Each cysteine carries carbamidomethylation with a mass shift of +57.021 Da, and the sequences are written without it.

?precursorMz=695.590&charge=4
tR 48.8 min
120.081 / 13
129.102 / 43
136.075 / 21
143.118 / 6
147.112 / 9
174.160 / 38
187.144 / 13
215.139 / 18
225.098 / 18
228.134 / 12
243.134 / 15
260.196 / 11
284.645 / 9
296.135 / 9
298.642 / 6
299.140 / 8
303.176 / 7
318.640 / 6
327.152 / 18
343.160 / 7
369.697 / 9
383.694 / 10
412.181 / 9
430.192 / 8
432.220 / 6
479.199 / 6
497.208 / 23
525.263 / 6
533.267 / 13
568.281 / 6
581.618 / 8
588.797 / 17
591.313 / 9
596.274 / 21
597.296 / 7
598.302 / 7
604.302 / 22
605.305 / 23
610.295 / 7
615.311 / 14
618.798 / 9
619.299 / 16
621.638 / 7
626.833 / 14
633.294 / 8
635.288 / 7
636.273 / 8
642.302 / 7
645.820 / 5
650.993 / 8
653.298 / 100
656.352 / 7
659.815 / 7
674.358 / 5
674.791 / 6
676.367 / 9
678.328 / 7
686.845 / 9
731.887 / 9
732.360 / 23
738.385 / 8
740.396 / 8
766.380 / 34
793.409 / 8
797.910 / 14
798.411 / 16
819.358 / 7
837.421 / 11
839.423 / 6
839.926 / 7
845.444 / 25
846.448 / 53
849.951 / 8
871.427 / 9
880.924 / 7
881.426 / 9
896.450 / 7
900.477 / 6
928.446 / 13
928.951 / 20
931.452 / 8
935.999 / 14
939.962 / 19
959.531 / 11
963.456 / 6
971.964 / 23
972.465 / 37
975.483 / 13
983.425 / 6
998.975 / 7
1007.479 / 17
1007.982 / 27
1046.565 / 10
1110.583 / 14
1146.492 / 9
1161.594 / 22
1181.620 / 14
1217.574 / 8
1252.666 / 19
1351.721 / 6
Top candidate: SHASNVGIASNM[Oxidation]DQVAAGFLM[Oxidation]EKEIK (confident)
Explained intensity: 55%
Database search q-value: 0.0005
Order not shown by the fragments: S1-H2, S4-N5, G18-L20, M21-E24
Identified fragments: 120.08: imm. F | 129.10: y_1-H2O | 147.11: y_1 | 225.10: b_2 | 260.20: y_2 | 296.14: b_3 | 298.64: b_6²⁺ | 318.64: b_7-NH3²⁺ | 327.15: b_7²⁺ | 343.16: internal DQV | 383.69: b_8²⁺ | 479.20: b_5-H2O | 497.21: b_5 | 568.28: a_6 | 591.31: y_10²⁺ | 596.27: b_6 | 619.30: y_16³⁺ | 626.83: y_11²⁺ | 635.29: b_7-H2O | 636.27: b_7-NH3 | 653.30: b_7 | 676.37: y_12²⁺ | 731.89: y_13-NH3²⁺ | 738.39: a_8 | 740.40: y_13²⁺ | 766.38: b_8 | 793.41: y_6 | 797.91: y_14²⁺ | 798.41: y_14²⁺ M+1 | 837.42: b_9 | 839.42: y_15-CH4SO²⁺ | 839.93: y_15-CH4SO²⁺ M+1 | 871.43: y_15²⁺ | 896.45: y_16-CH4SO²⁺ | 928.45: y_16²⁺ | 928.95: y_16²⁺ M+1 | 939.96: y_17-CH4SO²⁺ | 963.46: y_17-NH3²⁺ | 971.96: y_17²⁺ | 972.47: y_17²⁺ M+1 | 975.48: y_18-CH4SO²⁺ | 998.98: y_18-NH3²⁺ | 1007.48: y_18²⁺ | 1007.98: y_18²⁺ M+1 | 1110.58: y_9 | 1181.62: y_10 | 1252.67: y_11 | 1351.72: y_12

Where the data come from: Sample conditions: organism: Lactiplantibacillus plantarum; strain: PCM 2675; material: extracellular vesicles; medium: MRS agar. The protease used was trypsin. Instrument | Q Exactive HF.